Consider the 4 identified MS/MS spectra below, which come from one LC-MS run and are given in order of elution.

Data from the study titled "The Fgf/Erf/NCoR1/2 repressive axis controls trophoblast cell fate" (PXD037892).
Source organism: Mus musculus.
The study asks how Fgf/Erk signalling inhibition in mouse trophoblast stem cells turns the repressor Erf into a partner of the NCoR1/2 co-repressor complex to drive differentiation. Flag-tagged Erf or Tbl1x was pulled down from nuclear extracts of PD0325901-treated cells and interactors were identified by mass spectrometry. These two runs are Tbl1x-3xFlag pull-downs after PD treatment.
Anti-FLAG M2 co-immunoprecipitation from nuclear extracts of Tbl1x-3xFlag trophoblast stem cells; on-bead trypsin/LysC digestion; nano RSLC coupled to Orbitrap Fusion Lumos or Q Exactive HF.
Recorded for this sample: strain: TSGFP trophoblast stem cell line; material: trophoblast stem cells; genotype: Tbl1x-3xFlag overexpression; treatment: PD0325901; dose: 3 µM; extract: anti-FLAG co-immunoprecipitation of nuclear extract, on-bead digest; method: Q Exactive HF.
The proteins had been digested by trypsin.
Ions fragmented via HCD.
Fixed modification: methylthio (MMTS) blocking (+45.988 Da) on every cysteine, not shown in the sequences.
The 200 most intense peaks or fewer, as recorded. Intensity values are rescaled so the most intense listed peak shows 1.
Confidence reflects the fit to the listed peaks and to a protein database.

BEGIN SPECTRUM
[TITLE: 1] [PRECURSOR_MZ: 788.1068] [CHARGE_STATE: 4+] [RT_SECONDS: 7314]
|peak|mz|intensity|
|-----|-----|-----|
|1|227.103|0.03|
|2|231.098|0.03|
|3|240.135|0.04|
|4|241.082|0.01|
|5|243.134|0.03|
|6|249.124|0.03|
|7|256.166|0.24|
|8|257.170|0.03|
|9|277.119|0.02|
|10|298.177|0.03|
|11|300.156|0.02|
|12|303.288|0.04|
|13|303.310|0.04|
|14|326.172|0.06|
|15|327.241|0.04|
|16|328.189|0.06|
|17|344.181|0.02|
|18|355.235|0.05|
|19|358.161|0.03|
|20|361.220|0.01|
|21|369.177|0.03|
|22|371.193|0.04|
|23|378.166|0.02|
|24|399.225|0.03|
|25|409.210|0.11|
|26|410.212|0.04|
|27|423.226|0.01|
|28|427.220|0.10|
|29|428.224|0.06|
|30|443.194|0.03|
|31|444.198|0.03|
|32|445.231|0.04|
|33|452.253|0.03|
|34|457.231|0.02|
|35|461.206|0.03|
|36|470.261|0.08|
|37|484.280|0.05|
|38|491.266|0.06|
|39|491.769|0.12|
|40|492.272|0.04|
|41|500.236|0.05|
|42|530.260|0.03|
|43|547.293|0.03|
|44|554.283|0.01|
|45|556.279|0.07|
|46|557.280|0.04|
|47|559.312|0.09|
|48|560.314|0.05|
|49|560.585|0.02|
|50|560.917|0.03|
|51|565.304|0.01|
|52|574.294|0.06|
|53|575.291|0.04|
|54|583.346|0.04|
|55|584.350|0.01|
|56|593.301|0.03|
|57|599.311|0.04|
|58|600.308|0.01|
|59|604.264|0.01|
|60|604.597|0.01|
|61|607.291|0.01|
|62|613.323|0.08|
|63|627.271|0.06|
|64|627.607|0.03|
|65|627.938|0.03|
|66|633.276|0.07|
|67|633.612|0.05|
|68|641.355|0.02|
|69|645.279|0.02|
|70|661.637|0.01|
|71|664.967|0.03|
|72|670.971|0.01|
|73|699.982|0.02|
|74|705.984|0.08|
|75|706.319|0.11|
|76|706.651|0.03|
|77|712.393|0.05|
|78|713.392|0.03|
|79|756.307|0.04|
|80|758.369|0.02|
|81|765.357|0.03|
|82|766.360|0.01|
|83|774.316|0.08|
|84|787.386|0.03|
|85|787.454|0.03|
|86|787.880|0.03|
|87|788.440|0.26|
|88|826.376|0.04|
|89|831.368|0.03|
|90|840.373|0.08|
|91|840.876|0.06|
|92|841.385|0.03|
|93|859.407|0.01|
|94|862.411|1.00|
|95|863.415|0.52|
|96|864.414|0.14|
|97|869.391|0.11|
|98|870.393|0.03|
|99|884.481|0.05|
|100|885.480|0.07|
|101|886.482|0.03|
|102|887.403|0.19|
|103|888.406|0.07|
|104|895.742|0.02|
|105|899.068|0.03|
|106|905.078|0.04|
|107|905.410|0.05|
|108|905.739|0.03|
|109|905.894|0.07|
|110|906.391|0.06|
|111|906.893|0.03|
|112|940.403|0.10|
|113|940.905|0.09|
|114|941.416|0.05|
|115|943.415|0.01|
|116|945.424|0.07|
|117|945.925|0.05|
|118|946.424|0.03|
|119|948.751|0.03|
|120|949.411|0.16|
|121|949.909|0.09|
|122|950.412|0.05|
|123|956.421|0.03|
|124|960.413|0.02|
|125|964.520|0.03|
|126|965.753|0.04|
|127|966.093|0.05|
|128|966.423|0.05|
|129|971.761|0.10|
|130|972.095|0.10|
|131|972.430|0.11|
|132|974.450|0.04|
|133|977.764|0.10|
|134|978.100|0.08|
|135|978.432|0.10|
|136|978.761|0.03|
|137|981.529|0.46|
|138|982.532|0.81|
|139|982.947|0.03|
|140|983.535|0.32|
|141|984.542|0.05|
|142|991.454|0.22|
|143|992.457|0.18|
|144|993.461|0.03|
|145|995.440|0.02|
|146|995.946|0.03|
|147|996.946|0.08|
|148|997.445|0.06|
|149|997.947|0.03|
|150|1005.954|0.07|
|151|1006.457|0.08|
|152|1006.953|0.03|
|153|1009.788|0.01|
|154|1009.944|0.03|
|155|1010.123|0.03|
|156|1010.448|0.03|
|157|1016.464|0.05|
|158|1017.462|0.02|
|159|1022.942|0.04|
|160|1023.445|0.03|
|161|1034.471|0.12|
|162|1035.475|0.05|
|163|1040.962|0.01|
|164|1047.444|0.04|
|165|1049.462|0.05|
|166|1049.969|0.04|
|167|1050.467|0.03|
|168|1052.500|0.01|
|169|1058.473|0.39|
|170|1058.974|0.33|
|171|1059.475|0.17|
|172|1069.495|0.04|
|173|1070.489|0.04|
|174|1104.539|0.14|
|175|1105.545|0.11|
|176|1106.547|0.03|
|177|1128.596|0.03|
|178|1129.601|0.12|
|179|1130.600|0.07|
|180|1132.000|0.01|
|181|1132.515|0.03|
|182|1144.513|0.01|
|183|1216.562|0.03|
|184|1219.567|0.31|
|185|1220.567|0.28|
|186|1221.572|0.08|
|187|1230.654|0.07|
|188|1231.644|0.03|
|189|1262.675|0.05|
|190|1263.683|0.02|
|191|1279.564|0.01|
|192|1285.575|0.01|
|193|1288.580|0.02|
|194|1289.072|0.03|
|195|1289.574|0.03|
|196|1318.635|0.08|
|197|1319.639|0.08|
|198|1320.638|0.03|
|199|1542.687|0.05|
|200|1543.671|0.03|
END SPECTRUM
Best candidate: EKEEEELFPESERPEMLSEQEHMSIS (prob. 90%)
Theoretical neutral mass: 3148.3853 Da
Annotation: [(240.135, "b(2)-H2O"), (369.177, "b(3)-H2O"), (645.279, "b(5)"), (705.984, "y(18)+++"), (706.319, "y(18)+++ isotope"), (706.651, "y(18)+++ 2nd isotope"), (756.307, "b(6)-H2O"), (774.316, "b(6)"), (831.368, "y(7)"), (859.407, "a(7)"), (869.391, "b(7)-H2O"), (870.393, "b(7)-H2O isotope"), (887.403, "b(7)"), (888.406, "b(7) isotope"), (905.078, "b(22)+++"), (905.410, "b(22)+++ isotope"), (905.739, "b(22)+++ 2nd isotope"), (945.424, "y(16)++"), (945.925, "y(16)++ isotope"), (946.424, "y(16)++ 2nd isotope"), (948.751, "b(23)+++"), (960.413, "y(8)"), (977.764, "b(24)+++"), (978.100, "b(24)+++ isotope"), (978.432, "b(24)+++ 2nd isotope"), (978.761, "b(24)+++ 3rd isotope"), (995.440, "b(16)++"), (995.946, "b(16)++ isotope"), (1009.944, "y(17)++"), (1010.448, "y(17)++ isotope"), (1016.464, "b(8)-H2O"), (1017.462, "b(8)-H2O isotope"), (1034.471, "b(8)"), (1035.475, "b(8) isotope"), (1047.444, "y(9)"), (1049.462, "y(18)-H2O++"), (1049.969, "y(18)-H2O++ isotope"), (1050.467, "p+++"), (1058.473, "y(18)++"), (1058.974, "y(18)++ isotope"), (1059.475, "y(18)++ 2nd isotope"), (1132.000, "y(19)++"), (1279.564, "b(21)-H2O++"), (1288.580, "b(21)++"), (1289.072, "b(21)++ isotope"), (1289.574, "b(21)++ 2nd isotope")]

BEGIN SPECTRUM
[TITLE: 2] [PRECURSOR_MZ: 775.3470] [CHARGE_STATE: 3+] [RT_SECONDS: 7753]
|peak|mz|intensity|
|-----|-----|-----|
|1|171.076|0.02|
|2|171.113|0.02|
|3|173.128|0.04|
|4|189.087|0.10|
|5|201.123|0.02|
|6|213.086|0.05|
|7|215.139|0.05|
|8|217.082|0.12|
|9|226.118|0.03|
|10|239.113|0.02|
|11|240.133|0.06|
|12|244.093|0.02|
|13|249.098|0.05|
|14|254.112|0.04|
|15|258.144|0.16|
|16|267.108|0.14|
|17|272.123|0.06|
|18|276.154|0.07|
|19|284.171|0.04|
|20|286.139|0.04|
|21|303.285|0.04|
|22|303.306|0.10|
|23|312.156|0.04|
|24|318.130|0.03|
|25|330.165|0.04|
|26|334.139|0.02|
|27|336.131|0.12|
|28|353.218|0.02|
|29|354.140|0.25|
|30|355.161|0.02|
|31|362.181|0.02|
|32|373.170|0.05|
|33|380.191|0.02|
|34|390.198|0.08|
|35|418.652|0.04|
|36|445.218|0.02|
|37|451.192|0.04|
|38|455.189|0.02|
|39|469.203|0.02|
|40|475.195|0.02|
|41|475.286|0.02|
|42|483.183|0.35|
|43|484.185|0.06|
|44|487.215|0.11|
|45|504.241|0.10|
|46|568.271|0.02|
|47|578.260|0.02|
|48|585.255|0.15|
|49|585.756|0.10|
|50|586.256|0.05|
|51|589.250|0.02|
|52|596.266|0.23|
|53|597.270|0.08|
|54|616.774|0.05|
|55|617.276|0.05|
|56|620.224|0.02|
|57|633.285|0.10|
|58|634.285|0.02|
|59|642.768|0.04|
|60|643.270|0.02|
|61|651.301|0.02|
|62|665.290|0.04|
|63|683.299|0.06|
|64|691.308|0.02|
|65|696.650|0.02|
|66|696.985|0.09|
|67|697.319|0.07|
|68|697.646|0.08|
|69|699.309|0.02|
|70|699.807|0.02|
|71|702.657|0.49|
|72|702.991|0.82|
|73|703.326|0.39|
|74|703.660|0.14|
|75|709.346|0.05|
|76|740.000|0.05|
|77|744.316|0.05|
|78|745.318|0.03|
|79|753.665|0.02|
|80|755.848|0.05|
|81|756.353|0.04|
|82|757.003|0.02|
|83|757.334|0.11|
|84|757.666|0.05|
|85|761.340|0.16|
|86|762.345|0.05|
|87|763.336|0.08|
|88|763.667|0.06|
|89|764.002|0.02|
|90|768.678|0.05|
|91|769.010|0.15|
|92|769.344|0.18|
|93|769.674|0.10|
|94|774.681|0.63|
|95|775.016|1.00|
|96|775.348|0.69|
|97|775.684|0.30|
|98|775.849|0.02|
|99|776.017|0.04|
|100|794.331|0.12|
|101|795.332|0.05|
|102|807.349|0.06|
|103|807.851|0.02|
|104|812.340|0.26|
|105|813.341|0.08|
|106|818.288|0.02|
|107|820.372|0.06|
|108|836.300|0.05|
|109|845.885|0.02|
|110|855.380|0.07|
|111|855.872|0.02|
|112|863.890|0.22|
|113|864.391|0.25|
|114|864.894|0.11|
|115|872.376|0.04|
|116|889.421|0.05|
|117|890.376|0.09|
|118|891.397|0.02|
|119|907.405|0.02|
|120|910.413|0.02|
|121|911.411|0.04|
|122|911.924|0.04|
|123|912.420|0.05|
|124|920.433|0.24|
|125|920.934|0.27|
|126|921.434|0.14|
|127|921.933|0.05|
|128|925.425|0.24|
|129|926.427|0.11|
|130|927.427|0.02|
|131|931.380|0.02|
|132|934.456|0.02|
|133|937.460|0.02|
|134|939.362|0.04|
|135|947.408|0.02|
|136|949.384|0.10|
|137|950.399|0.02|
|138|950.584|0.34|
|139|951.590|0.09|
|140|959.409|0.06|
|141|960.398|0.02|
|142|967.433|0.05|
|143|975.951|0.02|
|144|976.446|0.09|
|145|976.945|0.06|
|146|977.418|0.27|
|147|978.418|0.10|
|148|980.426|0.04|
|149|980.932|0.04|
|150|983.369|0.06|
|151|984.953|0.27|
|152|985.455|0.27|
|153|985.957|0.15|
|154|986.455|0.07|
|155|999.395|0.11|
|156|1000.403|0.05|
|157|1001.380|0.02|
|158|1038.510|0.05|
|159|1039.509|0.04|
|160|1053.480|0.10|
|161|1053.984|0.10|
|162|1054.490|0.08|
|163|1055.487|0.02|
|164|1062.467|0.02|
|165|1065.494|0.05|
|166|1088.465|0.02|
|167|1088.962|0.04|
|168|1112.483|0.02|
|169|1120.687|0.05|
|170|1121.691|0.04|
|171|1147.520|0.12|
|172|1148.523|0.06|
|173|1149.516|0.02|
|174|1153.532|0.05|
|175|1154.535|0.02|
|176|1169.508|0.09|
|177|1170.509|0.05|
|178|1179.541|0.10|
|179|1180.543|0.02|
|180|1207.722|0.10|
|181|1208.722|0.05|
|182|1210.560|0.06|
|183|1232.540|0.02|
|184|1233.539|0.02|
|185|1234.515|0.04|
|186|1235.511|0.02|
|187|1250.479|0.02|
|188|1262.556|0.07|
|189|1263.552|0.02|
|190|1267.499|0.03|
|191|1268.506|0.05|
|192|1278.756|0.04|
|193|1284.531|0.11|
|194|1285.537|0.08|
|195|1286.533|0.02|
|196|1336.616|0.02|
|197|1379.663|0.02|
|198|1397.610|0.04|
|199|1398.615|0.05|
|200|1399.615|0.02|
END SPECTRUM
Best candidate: SEHEISEIIDGLSEQENNEK with an aluminium ion in place of three protons (+23.958 Da) (unlocalised) (prob. 90%)
Annotation: [(189.087, "a(2)"), (217.082, "b(2)"), (258.144, "y(2)-H2O"), (276.154, "y(2)"), (286.139, "int. IDG"), (312.156, "int. EIS-H2O"), (330.165, "int. EIS"), (336.131, "b(3)-H2O"), (354.140, "b(3)"), (362.181, "int. HEI-H2O"), (373.170, "y(3)-NH3"), (380.191, "int. HEI"), (390.198, "y(3)"), (418.652, "b(7)++"), (455.189, "a(4)"), (475.195, "b(8)++"), (483.183, "b(4)"), (484.185, "b(4) isotope"), (487.215, "y(4)-NH3"), (504.241, "y(4)"), (568.271, "a(5)"), (578.260, "b(5)-H2O"), (589.250, "b(10)++"), (596.266, "b(5)"), (597.270, "b(5) isotope"), (633.285, "y(5)"), (634.285, "y(5) isotope"), (665.290, "b(6)-H2O"), (683.299, "b(6)"), (744.316, "y(6)-NH3"), (745.318, "y(6)-NH3 isotope"), (761.340, "y(6)"), (762.345, "y(6) isotope"), (818.288, "b(7)-H2O"), (836.300, "b(7)"), (872.376, "y(7)-H2O"), (890.376, "y(7)"), (912.420, "y(16)-H2O++"), (931.380, "b(8)-H2O"), (949.384, "b(8)"), (959.409, "y(8)-H2O"), (960.398, "y(8)-NH3"), (977.418, "y(8)"), (978.418, "y(8) isotope"), (1062.467, "b(9)"), (1147.520, "y(10)"), (1148.523, "y(10) isotope"), (1234.515, "b(11)"), (1235.511, "b(11) isotope"), (1262.556, "y(11)"), (1263.552, "y(11) isotope")]

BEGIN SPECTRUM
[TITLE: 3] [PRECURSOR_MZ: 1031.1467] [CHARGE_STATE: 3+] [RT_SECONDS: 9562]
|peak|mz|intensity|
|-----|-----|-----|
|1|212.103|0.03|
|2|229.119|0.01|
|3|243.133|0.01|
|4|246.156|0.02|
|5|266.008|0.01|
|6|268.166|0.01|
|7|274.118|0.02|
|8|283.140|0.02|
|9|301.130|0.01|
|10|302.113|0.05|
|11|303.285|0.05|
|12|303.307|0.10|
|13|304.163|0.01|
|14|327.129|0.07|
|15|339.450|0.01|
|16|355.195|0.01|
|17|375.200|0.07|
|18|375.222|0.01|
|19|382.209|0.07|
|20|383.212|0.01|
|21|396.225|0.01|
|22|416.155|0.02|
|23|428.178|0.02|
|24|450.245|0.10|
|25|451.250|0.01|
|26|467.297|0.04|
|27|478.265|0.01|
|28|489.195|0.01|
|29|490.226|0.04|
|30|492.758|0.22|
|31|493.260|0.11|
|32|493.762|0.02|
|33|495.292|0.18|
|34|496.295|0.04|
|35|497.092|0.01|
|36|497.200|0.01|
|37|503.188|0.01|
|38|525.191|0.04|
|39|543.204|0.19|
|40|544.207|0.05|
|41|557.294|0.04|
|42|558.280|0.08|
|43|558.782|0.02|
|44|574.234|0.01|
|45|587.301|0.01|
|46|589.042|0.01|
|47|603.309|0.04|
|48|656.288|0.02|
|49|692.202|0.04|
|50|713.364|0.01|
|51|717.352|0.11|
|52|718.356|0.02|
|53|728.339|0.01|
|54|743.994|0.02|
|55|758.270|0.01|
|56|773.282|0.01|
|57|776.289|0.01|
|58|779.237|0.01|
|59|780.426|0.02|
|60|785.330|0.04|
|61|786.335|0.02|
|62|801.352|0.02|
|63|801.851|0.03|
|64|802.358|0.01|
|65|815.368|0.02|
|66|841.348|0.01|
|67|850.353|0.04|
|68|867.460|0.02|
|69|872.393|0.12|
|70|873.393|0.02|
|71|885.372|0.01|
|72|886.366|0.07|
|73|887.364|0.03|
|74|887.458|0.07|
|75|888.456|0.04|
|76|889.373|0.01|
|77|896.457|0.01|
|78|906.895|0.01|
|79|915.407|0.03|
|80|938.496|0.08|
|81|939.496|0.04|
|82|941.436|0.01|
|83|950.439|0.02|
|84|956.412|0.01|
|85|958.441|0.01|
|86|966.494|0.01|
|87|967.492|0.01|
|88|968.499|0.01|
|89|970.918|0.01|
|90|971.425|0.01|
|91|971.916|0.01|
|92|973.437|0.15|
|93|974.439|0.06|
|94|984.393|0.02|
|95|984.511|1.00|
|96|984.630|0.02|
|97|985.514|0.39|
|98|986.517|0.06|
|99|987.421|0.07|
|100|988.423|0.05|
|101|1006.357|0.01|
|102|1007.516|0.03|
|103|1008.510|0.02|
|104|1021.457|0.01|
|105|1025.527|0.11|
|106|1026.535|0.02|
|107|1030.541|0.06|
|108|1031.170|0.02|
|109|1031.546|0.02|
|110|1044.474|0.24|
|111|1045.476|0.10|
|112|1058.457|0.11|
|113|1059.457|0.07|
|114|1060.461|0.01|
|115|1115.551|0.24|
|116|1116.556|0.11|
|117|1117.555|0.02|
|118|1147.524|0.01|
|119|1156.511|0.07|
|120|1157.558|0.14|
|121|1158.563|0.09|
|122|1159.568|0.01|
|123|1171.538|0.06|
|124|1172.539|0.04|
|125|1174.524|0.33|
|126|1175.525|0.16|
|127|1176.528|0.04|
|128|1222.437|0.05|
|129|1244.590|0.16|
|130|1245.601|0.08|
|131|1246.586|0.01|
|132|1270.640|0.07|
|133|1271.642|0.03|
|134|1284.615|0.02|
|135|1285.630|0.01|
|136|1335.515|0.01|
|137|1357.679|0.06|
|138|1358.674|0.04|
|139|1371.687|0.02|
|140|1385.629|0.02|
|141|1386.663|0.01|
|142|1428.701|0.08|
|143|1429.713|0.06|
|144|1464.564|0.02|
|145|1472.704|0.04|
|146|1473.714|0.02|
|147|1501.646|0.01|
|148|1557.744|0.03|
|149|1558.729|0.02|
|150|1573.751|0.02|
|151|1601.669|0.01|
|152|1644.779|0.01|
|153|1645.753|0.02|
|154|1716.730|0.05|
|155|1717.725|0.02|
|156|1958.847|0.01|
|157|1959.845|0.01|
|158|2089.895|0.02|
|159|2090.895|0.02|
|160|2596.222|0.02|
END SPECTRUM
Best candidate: LPGQVPSTSASCP(+15.99)NDTDLEMPGLNLDAER via the M+2 peak (prob. 90%)
Theoretical neutral mass: 3088.3788 Da
Annotation: [(229.119, "int. DL"), (243.133, "int. LE"), (268.166, "b(3)"), (283.140, "int. PGQ"), (304.163, "y(2)"), (375.200, "y(3)"), (382.209, "int. PGQV"), (383.212, "int. PGQV isotope"), (396.225, "b(4)"), (467.297, "a(5)"), (478.265, "b(5)-NH3"), (490.226, "y(4)"), (492.758, "y(9)++"), (493.260, "y(9)++ isotope"), (493.762, "y(9)++ 2nd isotope"), (495.292, "b(5)"), (496.295, "b(5) isotope"), (558.280, "y(10)++"), (558.782, "y(10)++ isotope"), (603.309, "y(5)"), (717.352, "y(6)"), (718.356, "y(6) isotope"), (728.339, "y(13)-NH3++"), (780.426, "b(8)"), (867.460, "b(9)"), (887.458, "y(8)"), (888.456, "y(8) isotope"), (938.496, "b(10)"), (939.496, "b(10) isotope"), (958.441, "y(17)++"), (966.494, "y(9)-H2O"), (967.492, "y(9)-H2O isotope"), (968.499, "y(9)-H2O 2nd isotope"), (984.511, "y(9)"), (985.514, "y(9) isotope"), (986.517, "y(9) 2nd isotope"), (1007.516, "b(11)-H2O"), (1025.527, "b(11)"), (1026.535, "b(11) isotope"), (1115.551, "y(10)"), (1116.556, "y(10) isotope"), (1117.555, "y(10) 2nd isotope"), (1156.511, "b(12)-H2O"), (1174.524, "b(12)"), (1175.525, "b(12) isotope"), (1176.528, "b(12) 2nd isotope"), (1244.590, "y(11)"), (1245.601, "y(11) isotope"), (1357.679, "y(12)"), (1358.674, "y(12) isotope"), (1472.704, "y(13)"), (1473.714, "y(13) isotope"), (1573.751, "y(14)")]

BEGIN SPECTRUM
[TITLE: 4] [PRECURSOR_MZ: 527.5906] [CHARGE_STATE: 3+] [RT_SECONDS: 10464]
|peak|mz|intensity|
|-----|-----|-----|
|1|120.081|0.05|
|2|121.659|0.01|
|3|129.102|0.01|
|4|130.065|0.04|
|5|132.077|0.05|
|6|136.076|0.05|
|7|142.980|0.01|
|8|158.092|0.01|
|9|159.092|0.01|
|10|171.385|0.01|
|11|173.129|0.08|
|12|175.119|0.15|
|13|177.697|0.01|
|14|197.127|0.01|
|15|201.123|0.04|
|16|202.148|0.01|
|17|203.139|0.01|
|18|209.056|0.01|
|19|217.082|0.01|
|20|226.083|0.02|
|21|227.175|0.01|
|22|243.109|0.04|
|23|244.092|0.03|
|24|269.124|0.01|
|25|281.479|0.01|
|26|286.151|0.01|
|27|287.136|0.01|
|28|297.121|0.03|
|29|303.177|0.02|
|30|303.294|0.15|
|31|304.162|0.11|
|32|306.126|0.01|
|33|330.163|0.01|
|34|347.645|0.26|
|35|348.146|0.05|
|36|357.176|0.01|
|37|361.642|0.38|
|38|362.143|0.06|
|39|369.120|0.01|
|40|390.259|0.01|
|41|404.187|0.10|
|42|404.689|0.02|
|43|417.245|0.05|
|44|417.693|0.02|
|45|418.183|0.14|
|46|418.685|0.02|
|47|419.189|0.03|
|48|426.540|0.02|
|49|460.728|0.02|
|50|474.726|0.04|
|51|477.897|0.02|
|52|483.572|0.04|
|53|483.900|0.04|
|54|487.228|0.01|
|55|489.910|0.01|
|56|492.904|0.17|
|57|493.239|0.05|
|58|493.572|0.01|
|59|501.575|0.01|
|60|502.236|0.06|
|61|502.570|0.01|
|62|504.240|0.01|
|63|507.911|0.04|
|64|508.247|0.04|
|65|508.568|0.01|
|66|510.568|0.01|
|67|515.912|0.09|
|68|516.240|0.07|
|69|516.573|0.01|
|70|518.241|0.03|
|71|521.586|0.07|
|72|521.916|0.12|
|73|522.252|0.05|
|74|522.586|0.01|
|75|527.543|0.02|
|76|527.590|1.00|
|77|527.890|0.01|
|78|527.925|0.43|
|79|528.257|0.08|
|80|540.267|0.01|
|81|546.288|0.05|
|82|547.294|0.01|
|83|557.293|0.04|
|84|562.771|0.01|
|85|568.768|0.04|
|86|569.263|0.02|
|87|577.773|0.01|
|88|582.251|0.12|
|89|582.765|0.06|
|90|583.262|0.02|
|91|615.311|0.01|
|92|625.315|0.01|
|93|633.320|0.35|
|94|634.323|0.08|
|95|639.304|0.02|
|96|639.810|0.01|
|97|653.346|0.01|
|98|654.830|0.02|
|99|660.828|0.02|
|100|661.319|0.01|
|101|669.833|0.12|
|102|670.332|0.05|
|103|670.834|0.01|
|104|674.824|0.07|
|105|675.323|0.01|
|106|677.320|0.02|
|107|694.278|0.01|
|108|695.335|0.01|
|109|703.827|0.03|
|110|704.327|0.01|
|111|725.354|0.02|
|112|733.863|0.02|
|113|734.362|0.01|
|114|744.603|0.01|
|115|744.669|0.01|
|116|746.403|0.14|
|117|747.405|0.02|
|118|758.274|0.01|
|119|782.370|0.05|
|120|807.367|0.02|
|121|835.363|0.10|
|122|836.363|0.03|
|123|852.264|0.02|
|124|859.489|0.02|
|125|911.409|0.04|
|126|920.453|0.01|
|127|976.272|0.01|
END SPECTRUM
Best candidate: NQALQELISELER with a calcium ion in place of two protons (+37.947 Da) (unlocalised) (prob. 90%)
Annotation: [(158.092, "y(1)-NH3"), (175.119, "y(1)"), (226.083, "b(2)-NH3"), (243.109, "b(2)"), (286.151, "a(3)"), (287.136, "y(2)-NH3"), (297.121, "b(3)-NH3"), (304.162, "y(2)"), (330.163, "int. ISE"), (417.245, "y(3)"), (521.586, "p-H2O+++"), (521.916, "p-NH3+++"), (522.252, "p-NH3+++ isotope"), (522.586, "p-NH3+++ 2nd isotope"), (527.590, "p+++"), (527.925, "p+++ isotope"), (528.257, "p+++ 2nd isotope"), (546.288, "y(4)"), (547.294, "y(4) isotope"), (568.768, "y(9)-H2O++"), (577.773, "y(9)++"), (615.311, "y(5)-H2O"), (625.315, "y(10)-H2O++"), (633.320, "y(5)"), (634.323, "y(5) isotope"), (660.828, "y(11)-H2O++"), (661.319, "y(11)-NH3++"), (669.833, "y(11)++"), (670.332, "y(11)++ isotope"), (670.834, "y(11)++ 2nd isotope"), (725.354, "y(12)-NH3++"), (733.863, "y(12)++"), (734.362, "y(12)++ isotope"), (746.403, "y(6)"), (747.405, "y(6) isotope"), (807.367, "a(7)"), (835.363, "b(7)"), (836.363, "b(7) isotope"), (859.489, "y(7)")]